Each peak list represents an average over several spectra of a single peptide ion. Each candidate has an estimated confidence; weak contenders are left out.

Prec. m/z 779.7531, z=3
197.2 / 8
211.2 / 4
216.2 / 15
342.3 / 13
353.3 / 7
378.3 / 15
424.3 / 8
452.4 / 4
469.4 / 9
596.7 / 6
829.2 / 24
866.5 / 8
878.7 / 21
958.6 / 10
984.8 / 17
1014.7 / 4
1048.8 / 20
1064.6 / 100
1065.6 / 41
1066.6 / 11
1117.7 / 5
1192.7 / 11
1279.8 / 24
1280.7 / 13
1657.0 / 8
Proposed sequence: GALGAVLVYDVSKPTTFENISR [fairly confident, 90%]
Elemental formula: C105H169N27O33; Calculated monoisotopic mass: 2336.2376 Da; Matched intensity: 82%; Bond coverage: 9 of 21
Matched peaks:
m/z 866.5: y7
m/z 1064.6: y9
m/z 1192.7: y10
m/z 596.7: y10++
m/z 1279.8: y11
m/z 1657.0: y14
m/z 829.2: y14++
m/z 878.7: y15++
m/z 984.8: y17++
m/z 1048.8: y19++
m/z 469.4: b6
m/z 353.3: b5-NH3
m/z 452.4: b6-NH3
m/z 342.3: a5
m/z 1117.7: a12
m/z 1065.6: y9 isotope
m/z 1280.7: y11 isotope

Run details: Organism of origin: Zea mays. The fragments were produced by HCD. MS2 resolution: low (0.5 m/z tolerance).